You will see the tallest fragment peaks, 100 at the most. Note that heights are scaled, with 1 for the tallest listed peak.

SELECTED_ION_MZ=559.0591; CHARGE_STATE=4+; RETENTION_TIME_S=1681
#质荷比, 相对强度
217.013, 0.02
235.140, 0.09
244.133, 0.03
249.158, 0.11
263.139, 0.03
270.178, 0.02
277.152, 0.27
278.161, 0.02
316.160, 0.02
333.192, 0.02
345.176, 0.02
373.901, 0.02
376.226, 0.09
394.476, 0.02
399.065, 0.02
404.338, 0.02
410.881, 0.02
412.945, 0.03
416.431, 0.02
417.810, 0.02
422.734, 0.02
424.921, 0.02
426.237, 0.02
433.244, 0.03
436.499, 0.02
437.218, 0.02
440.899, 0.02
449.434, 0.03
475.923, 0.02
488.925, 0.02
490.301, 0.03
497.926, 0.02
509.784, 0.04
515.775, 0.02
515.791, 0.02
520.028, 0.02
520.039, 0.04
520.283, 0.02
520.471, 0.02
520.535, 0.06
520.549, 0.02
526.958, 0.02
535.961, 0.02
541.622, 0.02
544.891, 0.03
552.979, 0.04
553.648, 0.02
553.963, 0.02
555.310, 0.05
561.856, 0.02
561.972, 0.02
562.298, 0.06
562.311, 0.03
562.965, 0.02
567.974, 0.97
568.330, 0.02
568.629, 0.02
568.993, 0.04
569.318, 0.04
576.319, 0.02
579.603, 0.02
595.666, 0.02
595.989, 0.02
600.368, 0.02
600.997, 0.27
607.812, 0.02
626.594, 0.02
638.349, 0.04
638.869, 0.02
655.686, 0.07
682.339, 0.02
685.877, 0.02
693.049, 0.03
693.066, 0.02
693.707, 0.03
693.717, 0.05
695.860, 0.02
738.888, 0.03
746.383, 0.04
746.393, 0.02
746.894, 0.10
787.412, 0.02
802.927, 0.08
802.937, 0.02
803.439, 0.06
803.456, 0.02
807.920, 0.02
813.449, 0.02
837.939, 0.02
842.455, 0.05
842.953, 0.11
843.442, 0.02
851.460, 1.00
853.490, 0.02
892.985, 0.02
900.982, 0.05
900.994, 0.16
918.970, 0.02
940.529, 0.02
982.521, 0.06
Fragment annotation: 333.192 is y2 +WK, 576.319 is y4 +SR, 509.784 is y7 2+ +KQW, 638.349 is y9 2+ +KE, 695.860 is y10 2+ +D, 746.393 is y11 2+ +T, 497.926 is y11 3+, 802.927 is y12 2+ +L, 851.460 is y13 2+ +P, 567.974 is y13 3+, 900.994 is y14 2+ +V, 600.997 is y14 3+, 982.521 is y15 2+ +Y, 693.049 is y16 3+ +I, 520.039 is y16 4+, 270.178 is b3 +GVI, 433.244 is b4 +Y, 316.160 is y2-NH3, 437.218 is y6-NH3 2+, 842.455 is y13-H2O 2+, 842.953 is y13-NH3 2+, 940.529 is b9-H2O, 249.158 is internal-IY-CO, 263.139 is internal-YV, 277.152 is internal-IY, 345.176 is internal-TDK, 376.226 is internal-VIY, 555.310 is internal-PLTDK
Call: GVIYVPLTDKEKQWSRWK, high, 99%
Modified residues: none; Calculated mass: 2232.2055 Da; Precursor error: +0.8 ppm; Backbone bonds with an ion: 11 of 17; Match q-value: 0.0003; Order taken from the database: G1-V2, K10-E11, K12-W14, S15-R16, W17-K18

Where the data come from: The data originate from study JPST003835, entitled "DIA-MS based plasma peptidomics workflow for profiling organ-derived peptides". Source species: Mus musculus. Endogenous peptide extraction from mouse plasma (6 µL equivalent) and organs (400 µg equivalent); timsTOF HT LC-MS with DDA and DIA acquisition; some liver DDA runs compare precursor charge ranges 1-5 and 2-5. Conditions of this sample: material: hippocampus; extract: endogenous peptide extract. Digestion enzyme: none used. Spectra from timsTOF HT.